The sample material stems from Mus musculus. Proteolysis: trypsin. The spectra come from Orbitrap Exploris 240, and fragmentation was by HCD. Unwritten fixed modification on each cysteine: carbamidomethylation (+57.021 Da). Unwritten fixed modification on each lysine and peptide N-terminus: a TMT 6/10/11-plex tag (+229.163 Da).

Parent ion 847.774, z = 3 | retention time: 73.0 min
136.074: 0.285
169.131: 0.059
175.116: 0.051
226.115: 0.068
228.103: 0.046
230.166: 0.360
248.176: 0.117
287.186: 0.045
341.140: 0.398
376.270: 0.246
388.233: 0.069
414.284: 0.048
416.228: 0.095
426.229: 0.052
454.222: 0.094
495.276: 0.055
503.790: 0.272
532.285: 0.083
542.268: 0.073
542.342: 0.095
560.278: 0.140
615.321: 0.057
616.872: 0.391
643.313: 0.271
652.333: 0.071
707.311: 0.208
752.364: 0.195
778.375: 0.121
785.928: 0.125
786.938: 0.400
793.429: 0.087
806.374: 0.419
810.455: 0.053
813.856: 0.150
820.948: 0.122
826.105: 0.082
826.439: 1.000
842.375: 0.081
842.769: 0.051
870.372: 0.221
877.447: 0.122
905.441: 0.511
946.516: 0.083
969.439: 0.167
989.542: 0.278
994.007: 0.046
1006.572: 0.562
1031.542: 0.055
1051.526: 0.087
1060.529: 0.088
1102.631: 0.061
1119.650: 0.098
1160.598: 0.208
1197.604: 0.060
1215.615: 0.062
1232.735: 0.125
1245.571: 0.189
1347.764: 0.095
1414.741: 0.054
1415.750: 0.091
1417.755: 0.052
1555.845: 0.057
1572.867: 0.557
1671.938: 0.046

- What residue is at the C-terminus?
  Lysine, i.e. K.

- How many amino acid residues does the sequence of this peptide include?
  Residues: 18.

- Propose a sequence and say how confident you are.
  1. GEGSM[+15.9949]YVPQDLLPVYRDK (confident, 99%)

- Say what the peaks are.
  y1 (376.270) | y4 (810.455) | y6 (1006.572) | y6^2 (503.790) | y7 (1119.650) | y8 (1232.735) | y8^2 (616.872) | y9 (1347.764) | y11 (1572.867) | y11^2 (786.938) | y12 (1671.938) | b1 (287.186) | b2 (416.228) | b4 (560.278) | b5 (707.311) | b6 (870.372) | b7 (969.439) | y4-NH3 (793.429) | y6-NH3 (989.542) | y6-NH3^2 (495.276) | y7-NH3 (1102.631) | y11-NH3 (1555.845) | b4-H2O (542.268) | b5-CH4SO (643.313) | b6-CH4SO (806.374) | b7-CH4SO (905.441) | b10-CH4SO (1245.571) | a2 (388.233) | a4 (532.285) | a6 (842.375) | p-CH4SO^3 (826.439) | internal PQ (226.115) | internal PQD (341.140) | internal PQDL (454.222) | Imm-Y (136.074) | intact tag (230.166)

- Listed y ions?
  y1, y4, y6, y7, y8, y9, y11 and y12.

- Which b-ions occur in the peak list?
  b1, b2, b4, b5, b6 and b7.

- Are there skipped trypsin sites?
  The missed-cleavage count is 1, with no cut after R16.

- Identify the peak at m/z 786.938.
  m/z 786.938 corresponds to y11^2, i.e. the last 11 residues (PQDLLPVYRDK), charge 2+.